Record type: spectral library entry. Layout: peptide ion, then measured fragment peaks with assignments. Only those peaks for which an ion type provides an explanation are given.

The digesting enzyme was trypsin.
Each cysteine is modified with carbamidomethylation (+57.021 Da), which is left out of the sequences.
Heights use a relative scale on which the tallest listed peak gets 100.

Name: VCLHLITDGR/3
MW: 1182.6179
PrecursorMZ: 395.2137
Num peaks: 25
86.097 100 L/I immonium
110.072 68 H immonium
133.043 4 C(cam) immonium
158.092 5 y1-NH3
175.119 6 y1
187.144 4 int IT-CO
197.128 5 int IT-H2O
215.139 3 int IT
223.155 20 int LH-CO
232.140 99 y2
251.150 39 int LH
347.167 4 y3
364.233 4 int LHL
406.226 18 y7++
411.180 26 int CLH
448.213 42 y4
462.763 4 y8++
482.256 5 a4
510.250 14 b4
524.267 7 int CLHL
534.268 4 y9-NH3++
542.782 25 y9++
561.298 48 y5
674.384 57 y6
811.438 22 y7
Reliability: very high, 99%

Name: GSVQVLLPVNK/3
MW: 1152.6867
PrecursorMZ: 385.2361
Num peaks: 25
84.045 7 Q-NH3 immonium
84.082 21 K-NH3 immonium
86.097 100 L/I immonium
87.056 2 N immonium
101.071 2 Q immonium
129.103 28 y1-H2O
130.087 14 y1-NH3
147.113 28 y1
169.134 9 int PV-CO
197.129 7 int PV
200.140 3 int VQ-CO
226.119 10 b3-H2O
228.135 9 int VQ
229.142 7 y4++
243.147 2 y2-H2O
244.130 6 b3
261.157 25 y2
311.173 5 int PVN
360.225 7 y3
372.191 3 b4
457.278 41 y4
471.258 6 b5
566.331 2 b6-H2O
570.360 6 y5
584.343 2 b6
Reliability: very high, 99%

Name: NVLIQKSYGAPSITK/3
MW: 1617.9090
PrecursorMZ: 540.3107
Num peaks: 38
129.103 19 y1-H2O
130.087 5 y1-NH3
136.076 2 Y immonium
141.102 13 int AP-CO
147.113 8 y1
169.097 14 int AP
186.124 100 a2
199.181 15 int LI-CO
214.119 26 b2
227.176 5 int LI
230.150 3 y2-H2O
242.150 12 int IQ
248.161 20 y2
257.161 9 int QK
273.169 7 y5++
298.177 2 int PSI
327.203 16 b3
355.233 10 int LIQ
361.248 2 y3
370.248 2 int IQK
448.277 4 y4
483.331 2 int LIQK
507.257 2 int QKSY
517.291 2 y10-H2O++
545.330 36 y5
581.316 11 y11-H2O++
616.368 5 y6
637.861 8 y12-H2O++
646.867 4 y12++
673.390 16 y7
694.400 19 y13-H2O++
703.407 10 y13++
703.906 10 y13++ isotope
836.451 8 y8
905.474 32 y9-H2O
923.488 16 y9
1033.571 8 y10-H2O
1051.578 8 y10
Reliability: very high, 99%

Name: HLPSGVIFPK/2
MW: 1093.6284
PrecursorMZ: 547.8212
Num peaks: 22
84.081 12 K-NH3 immonium
86.097 69 L/I immonium
110.072 60 H immonium
120.081 13 F immonium
129.102 17 y1-H2O
130.087 9 y1-NH3
147.113 12 y1
183.149 5 int LP-CO
211.144 4 int LP
223.155 100 a2
226.155 5 y2-H2O
242.114 3 int PSG
244.165 26 y2
251.150 99 b2
341.182 14 int PSGV
391.234 15 y3
454.267 10 int PSGVI
504.318 3 y4
591.328 3 b6
601.335 15 int PSGVIF
704.408 4 b7
844.492 38 y8
Reliability: very high, 99%

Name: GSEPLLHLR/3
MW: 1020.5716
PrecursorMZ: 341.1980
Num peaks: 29
84.045 42 E-H2O immonium
86.097 84 L/I immonium
102.055 60 E immonium
110.072 56 H immonium
117.066 40 a2
127.051 29 b2-H2O
145.061 19 b2
175.119 37 y1
183.149 81 int PL-CO
189.087 29 int SE-CO
199.071 11 int SE-H2O
211.144 28 int PL
213.136 21 y3++
217.082 12 int SE
223.155 6 int LH-CO
250.167 4 y6+++
251.151 25 int LH
256.094 5 b3-H2O
269.676 20 y4++
271.175 3 y2-NH3
288.203 40 y2
326.219 11 y5++
374.745 71 y6++
408.236 5 y3-NH3
425.262 94 y3
430.262 29 y7-H2O++
466.233 3 b5-H2O
538.346 100 y4
651.432 54 y5
Reliability: very high, 99%

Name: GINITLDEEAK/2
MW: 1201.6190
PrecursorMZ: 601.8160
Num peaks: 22
84.045 6 E-H2O immonium
84.081 16 K-NH3 immonium
86.097 59 L/I immonium
87.056 7 N immonium
102.056 3 E immonium
129.103 22 y1-H2O
130.086 7 y1-NH3
143.118 100 a2
147.113 15 y1
171.112 22 b2
200.139 37 y2-H2O
201.124 4 y2-NH3
215.140 11 int IT
218.150 14 y2
228.134 11 int IN
285.156 40 b3
329.181 5 y3-H2O
476.233 6 y4
591.262 13 y5
704.345 12 y6
805.392 50 y7
918.480 5 y8
Reliability: very high, 99%